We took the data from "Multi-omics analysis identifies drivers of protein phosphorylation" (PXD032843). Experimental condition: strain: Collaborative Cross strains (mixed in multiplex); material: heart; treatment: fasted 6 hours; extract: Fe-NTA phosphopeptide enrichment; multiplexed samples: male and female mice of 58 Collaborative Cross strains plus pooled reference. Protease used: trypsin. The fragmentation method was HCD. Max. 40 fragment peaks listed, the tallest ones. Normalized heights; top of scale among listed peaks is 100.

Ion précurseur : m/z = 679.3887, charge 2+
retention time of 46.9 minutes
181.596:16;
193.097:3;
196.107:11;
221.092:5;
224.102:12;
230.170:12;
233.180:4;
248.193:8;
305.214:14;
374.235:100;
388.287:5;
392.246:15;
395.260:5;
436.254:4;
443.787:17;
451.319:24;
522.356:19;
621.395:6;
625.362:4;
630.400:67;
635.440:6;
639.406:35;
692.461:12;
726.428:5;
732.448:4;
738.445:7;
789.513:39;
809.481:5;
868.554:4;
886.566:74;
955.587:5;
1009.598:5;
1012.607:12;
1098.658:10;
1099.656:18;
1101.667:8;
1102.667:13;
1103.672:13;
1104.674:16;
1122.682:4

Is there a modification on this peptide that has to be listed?
The answer is yes: a TMTpro tag on the N-terminus, phosphorylation on S1 and a TMTpro tag on K7.

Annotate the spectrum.
451.319 is y1 +K[TMTpro]; 522.356 is y2 +A; 635.440 is y3 +L; 692.461 is y4 +G; 789.513 is y5 +P; 395.260 is y5++; 886.566 is y6 +P; 443.787 is y6++; 625.362 is b4-H3PO4; 738.445 is b5-H3PO4; 809.481 is b6-H3PO4; 630.400 is parent-H3PO4++; 436.254 is internal PPGLA; 305.214 is intact tag

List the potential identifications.
1. [TMTpro]-S[Phospho]PPGLAK[TMTpro]: 0.99

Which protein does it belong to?
Tensin-1 (Tns1, E9Q0S6), residues 1126 to 1132.

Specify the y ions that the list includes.
y1, y2, y3, y4, y5 and y6.

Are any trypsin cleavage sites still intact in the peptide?
Missed sites: 0.

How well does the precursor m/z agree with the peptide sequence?
The theoretical m/z is 679.3905, which gives an error of -2.6 ppm.